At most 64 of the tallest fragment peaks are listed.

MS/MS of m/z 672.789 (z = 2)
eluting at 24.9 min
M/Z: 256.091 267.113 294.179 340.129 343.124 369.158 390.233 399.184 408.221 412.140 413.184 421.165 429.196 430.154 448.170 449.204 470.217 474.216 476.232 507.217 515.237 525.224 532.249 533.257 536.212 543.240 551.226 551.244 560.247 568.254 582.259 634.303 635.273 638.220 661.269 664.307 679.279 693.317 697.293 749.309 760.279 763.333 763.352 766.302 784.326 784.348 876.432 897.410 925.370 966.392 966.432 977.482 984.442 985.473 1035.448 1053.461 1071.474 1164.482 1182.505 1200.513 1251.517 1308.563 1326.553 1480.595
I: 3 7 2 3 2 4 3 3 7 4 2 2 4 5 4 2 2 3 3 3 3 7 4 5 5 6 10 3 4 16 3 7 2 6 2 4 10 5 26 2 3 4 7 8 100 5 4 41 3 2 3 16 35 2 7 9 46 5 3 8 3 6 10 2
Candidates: {"GSESSLSEC[+57.0215]NFK": 0.99}
Modifications: carbamidomethylation on C9
Elemental formula: C54H85N15O23S
Calculated monoisotopic mass: 1343.5663 Da
Cleavages seen: 9 of 11
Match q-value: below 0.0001
Neutral mass: 1343.563 Da
Residues whose order the peaks leave open: G1-S2, F11-K12
Assignments:
y6 784.33
y9 1071.47
y7 897.41
y8 984.44
y5 697.29
y4 568.25
y5-H2O 679.28
y4-NH3 551.23
y9-H2O 1053.46
y10 1200.51
y3 408.22
b6-H2O 543.24
b5-H2O 430.15
b5 448.17
y10-H2O 1182.51
y8-H2O 966.43
b3-H2O 256.09
y2 294.18
b4-H2O 343.12
y11-H2O 2+ 635.27
y7 2+ 449.20

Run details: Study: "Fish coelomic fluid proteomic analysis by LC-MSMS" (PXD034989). The proteins had been digested by trypsin. Instrument | timsTOF Pro.